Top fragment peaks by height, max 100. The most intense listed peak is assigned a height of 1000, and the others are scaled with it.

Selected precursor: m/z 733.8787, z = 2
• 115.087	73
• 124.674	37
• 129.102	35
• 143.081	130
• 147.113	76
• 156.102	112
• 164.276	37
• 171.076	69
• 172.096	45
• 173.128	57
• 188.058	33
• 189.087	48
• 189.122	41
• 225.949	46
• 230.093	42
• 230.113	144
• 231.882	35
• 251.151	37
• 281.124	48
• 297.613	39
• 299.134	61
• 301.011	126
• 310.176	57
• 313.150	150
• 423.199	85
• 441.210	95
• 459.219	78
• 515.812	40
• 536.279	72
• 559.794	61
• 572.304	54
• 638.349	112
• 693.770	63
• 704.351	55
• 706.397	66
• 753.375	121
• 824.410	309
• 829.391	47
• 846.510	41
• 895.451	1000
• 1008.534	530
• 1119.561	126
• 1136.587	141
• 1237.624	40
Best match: AASTQIAADK[+72.0211]QYK
Certainty: 90%
PTMs: lactylation on K10; Observed mass: 1465.743 Da
Fragment annotation: a2 (115.087); y1-H2O (129.102); b2 (143.081); y1 (147.113); internal ST-H2O (171.076); internal ST (189.087); b3 (230.113); y2 (310.176); b4-H2O (313.150); b5-H2O (441.210); b5 (459.219); y9-H2O^2 (559.794); b6 (572.304); y4 (638.349); y5 (753.375); y6 (824.410); b9 (829.391); y7 (895.451); y8 (1008.534); y9-NH3 (1119.561); y9 (1136.587); y10 (1237.624)

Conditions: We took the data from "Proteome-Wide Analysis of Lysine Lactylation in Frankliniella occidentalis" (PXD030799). Species of origin: Frankliniella sp. BIOUG14947-G11. Whole thrips ground in liquid nitrogen, urea lysis, TCA precipitation, trypsin digestion, anti-L-lactyllysine antibody immunoaffinity enrichment; nanoLC reversed-phase C18, 60 min gradient, Orbitrap data-dependent MS/MS (HCD). The proteins were cleaved with trypsin. The instrument was Q Exactive HF, and the fragmentation method was HCD.